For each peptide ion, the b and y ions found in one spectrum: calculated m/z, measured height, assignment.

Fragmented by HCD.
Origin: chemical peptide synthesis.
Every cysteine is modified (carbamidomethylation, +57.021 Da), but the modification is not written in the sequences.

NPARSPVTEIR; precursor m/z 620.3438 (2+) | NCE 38
175.119, 474 y(1);
212.103, 110 b(2);
263.640, 7 b(5)(2+);
283.140, 47 b(3);
288.203, 999 y(2);
312.167, 9 b(6)(2+);
357.711, 37 y(6)(2+);
361.701, 19 b(7)(2+);
401.227, 6 y(7)(2+);
412.225, 15 b(8)(2+);
417.246, 26 y(3);
439.241, 141 b(4);
476.746, 28 b(9)(2+);
479.277, 46 y(8)(2+);
514.796, 26 y(9)(2+);
518.293, 65 y(4);
526.273, 67 b(5);
533.288, 7 b(10)(2+);
563.322, 89 y(10)(2+);
617.362, 33 y(5);
714.414, 374 y(6);
722.394, 91 b(7);
801.446, 373 y(7);
823.442, 87 b(8);
952.485, 615 b(9);
957.548, 9 y(8);
1065.569, 67 b(10)

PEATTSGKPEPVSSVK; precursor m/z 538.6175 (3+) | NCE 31
147.113, 281 y(1);
227.103, 848 b(2);
246.181, 57 y(2);
298.140, 299 b(3);
308.687, 51 y(6)(2+);
333.213, 44 y(3);
386.695, 50 b(8)(2+);
399.187, 116 b(4);
420.245, 94 y(4);
421.735, 579 y(8)(2+);
435.222, 32 b(9)(2+);
485.782, 27 y(9)(2+);
499.743, 120 b(10)(2+);
500.235, 106 b(5);
514.293, 19 y(10)(2+);
519.314, 16 y(5);
548.269, 32 b(11)(2+);
557.809, 93 y(11)(2+);
587.267, 60 b(6);
597.804, 37 b(12)(2+);
608.333, 218 y(12)(2+);
616.366, 583 y(6);
641.320, 30 b(13)(2+);
644.289, 58 b(7);
658.856, 324 y(13)(2+);
684.836, 37 b(14)(2+);
694.375, 999 y(14)(2+);
745.409, 52 y(7);
758.896, 632 y(15)(2+);
772.384, 168 b(8);
842.462, 846 y(8);
1027.578, 35 y(10);
1114.610, 30 y(11)

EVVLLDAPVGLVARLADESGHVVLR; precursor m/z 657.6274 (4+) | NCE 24
175.119, 13 y(1);
229.118, 209 b(2);
328.187, 172 b(3);
399.219, 12 y(11)(3+);
441.271, 114 b(4);
448.751, 22 y(8)(2+);
554.355, 65 b(5);
630.030, 289 y(18)(3+);
653.709, 182 y(19)(3+);
692.052, 999 y(20)(3+);
729.746, 663 y(21)(3+);
761.428, 37 y(14)(2+);
767.441, 410 y(22)(3+);
767.452, 410 y(7);
800.464, 232 y(23)(3+);
846.481, 35 y(16)(2+);
944.542, 48 y(18)(2+);
1037.574, 40 y(20)(2+);
1094.116, 21 y(21)(2+)

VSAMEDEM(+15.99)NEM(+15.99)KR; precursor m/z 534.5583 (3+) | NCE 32
175.119, 197 y(1);
187.108, 366 b(2);
303.214, 72 y(2);
420.689, 49 y(6)(2+);
450.249, 113 y(3);
485.210, 96 y(7)(2+);
542.724, 192 y(8)(2+);
579.292, 70 y(4);
607.245, 394 y(9)(2+);
672.765, 641 y(10)(2+);
693.335, 227 y(5);
708.284, 671 y(11)(2+);
751.800, 999 y(12)(2+);
840.370, 62 y(6);
969.413, 82 y(7);
1084.440, 144 y(8);
1213.482, 132 y(9)

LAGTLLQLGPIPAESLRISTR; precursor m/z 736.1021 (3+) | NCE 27
175.119, 11 y(1);
185.128, 42 b(2);
242.150, 40 b(3);
343.198, 98 b(4);
416.754, 9 y(7)(2+);
456.282, 116 b(5);
565.320, 78 y(10)(2+);
569.366, 60 b(6);
621.862, 5 y(11)(2+);
670.388, 302 y(12)(2+);
697.424, 77 b(7);
698.899, 999 y(13)(2+);
755.441, 483 y(14)(2+);
810.508, 74 b(8);
819.470, 456 y(15)(2+);
867.530, 24 b(9);
876.012, 348 y(16)(2+);
932.554, 102 y(17)(2+);
983.078, 14 y(18)(2+);
1011.589, 45 y(19)(2+);
1047.108, 13 y(20)(2+)

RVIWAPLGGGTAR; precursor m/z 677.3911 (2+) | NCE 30
175.119, 999 y(1);
256.177, 100 b(2);
364.706, 73 y(8)(2+);
369.261, 261 b(3);
461.247, 57 y(5);
518.268, 103 y(6);
555.340, 256 b(4);
626.377, 864 b(5);
728.405, 876 y(8);
799.442, 491 y(9);
836.514, 331 b(7);
893.536, 103 b(8);
950.557, 83 b(9);
985.521, 551 y(10);
1007.578, 92 b(10);
1098.605, 626 y(11);
1108.626, 214 b(11);
1179.663, 553 b(12);
1197.674, 995 y(12)

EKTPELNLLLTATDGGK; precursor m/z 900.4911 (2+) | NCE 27
147.113, 93 y(1);
204.134, 28 y(2);
258.145, 334 b(2);
261.156, 214 y(3);
359.193, 566 b(3);
376.183, 45 y(4);
477.230, 97 y(5);
548.267, 111 y(6);
649.315, 283 y(7);
698.372, 65 b(6);
721.398, 449 y(14)(2+);
762.399, 254 y(8);
771.922, 337 y(15)(2+);
835.970, 77 y(16)(2+);
875.483, 266 y(9);
925.499, 67 b(8);
988.567, 165 y(10);
1038.583, 55 b(9);
1102.610, 212 y(11);
1151.667, 48 b(10);
1215.694, 109 y(12);
1344.737, 41 y(13);
1441.790, 999 y(14);
1539.826, 79 b(14);
1542.837, 233 y(15)

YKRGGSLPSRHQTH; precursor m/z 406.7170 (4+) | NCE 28
156.077, 518 y(1);
224.637, 11 b(3)(2+);
257.124, 77 y(2);
261.625, 9 y(4)(2+);
281.658, 10 b(5)(2+);
288.147, 173 y(7)(3+);
316.175, 15 b(9)(3+);
325.174, 40 b(6)(2+);
381.716, 176 b(7)(2+);
383.191, 67 y(6)(2+);
385.183, 24 y(3);
413.895, 27 b(11)(3+);
430.243, 23 b(8)(2+);
431.718, 999 y(7)(2+);
444.901, 231 y(12)(3+);
456.581, 95 b(12)(3+);
487.599, 887 y(13)(3+);
488.260, 245 y(8)(2+);
490.264, 115 b(13)(3+);
522.242, 24 y(4);
531.776, 15 y(9)(2+);
551.809, 21 b(10)(2+);
562.310, 29 b(5);
588.797, 14 y(11)(2+);
620.339, 88 b(11)(2+);
649.342, 49 b(6);
684.368, 32 b(12)(2+);
762.426, 67 b(7);
862.428, 11 y(7)